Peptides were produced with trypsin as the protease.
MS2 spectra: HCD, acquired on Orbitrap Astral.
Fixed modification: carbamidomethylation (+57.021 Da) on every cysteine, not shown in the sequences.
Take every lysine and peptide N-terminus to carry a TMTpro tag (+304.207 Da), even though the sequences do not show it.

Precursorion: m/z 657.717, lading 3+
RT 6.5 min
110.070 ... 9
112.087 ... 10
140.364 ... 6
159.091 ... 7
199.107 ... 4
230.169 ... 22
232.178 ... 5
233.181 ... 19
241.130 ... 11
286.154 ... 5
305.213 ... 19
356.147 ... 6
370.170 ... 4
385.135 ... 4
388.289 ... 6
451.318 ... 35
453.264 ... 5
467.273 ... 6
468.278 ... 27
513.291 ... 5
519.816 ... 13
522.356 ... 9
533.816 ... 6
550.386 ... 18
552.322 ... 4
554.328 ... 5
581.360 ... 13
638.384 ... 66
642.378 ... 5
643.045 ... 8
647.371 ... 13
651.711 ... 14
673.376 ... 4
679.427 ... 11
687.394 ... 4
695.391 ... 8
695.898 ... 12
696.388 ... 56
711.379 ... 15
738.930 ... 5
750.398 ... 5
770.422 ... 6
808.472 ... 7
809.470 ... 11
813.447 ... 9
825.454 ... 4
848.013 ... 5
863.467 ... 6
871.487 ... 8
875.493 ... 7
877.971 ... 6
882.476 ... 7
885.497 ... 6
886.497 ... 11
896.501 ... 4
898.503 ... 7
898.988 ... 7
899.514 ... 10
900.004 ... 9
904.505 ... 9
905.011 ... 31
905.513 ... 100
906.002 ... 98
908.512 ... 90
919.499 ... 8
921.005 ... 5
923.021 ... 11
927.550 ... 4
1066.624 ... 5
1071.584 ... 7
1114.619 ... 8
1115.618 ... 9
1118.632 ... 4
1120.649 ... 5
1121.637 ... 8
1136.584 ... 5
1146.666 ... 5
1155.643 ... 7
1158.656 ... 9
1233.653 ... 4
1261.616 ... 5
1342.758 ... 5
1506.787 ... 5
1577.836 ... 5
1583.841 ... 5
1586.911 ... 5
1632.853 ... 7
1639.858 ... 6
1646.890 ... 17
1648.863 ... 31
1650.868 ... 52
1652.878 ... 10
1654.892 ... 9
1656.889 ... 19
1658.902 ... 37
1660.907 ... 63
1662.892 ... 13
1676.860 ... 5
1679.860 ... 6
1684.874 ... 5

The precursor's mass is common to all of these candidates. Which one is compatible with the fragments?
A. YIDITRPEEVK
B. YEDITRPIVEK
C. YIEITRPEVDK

A. b and y ion matches: 15 for A, 4 for B and 4 for C.

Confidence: 99%
Identified fragments:
ion	m/z
y1	451.32
y2	550.39
y3	679.43
y4	808.47
y5	905.51
y5++	453.26
y8++	638.38
y9++	695.90
b1	468.28
b2	581.36
b3	696.39
b4	809.47
b6	1066.62
b6++	533.82
b9++	711.38
y9-NH3++	687.39
b7-NH3	1146.67
precursor-H2O+++	651.71
internal PEE	356.15
imm R-NH3	112.09
whole tag	305.21